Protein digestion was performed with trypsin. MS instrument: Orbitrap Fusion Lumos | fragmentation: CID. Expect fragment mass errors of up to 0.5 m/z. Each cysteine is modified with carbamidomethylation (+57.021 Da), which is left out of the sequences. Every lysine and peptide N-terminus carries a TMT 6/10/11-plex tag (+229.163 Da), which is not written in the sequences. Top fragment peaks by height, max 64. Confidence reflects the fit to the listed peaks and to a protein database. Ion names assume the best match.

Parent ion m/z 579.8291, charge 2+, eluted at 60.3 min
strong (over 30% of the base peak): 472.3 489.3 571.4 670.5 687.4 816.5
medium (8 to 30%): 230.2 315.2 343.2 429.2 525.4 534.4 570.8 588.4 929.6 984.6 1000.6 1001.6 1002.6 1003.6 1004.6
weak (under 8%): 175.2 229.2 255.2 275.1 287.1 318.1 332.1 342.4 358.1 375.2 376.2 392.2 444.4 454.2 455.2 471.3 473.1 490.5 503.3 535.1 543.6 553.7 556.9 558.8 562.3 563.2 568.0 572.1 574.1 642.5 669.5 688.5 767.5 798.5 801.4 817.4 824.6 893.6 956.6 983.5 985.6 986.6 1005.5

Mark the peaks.
175.2 y1 +R, 489.3 y4 +PGC, 588.4 y5 +V, 687.4 y6 +V, 816.5 y7 +E, 343.2 b1 +L, 472.3 b2 +E, 670.5 b4 +VV, 824.6 b6 +PG, 984.6 b7 +C, 798.5 y7-H2O, 315.2 a1, 444.4 a2, 642.5 a4, 956.6 a7, 570.8 p-H2O 2+, 473.1 b2 13C, 490.5 y4 13C, 688.5 y6 13C, 817.4 y7 13C, 985.6 b7 13C

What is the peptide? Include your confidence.
LEVVPGCR (99%)

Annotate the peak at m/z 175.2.
m/z 175.2 is due to y1, that is, the last residue (R), charge 1+.

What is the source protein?
SAC3 domain-containing protein 1 (SAC3D1, A6NKF1), residues 78 to 85.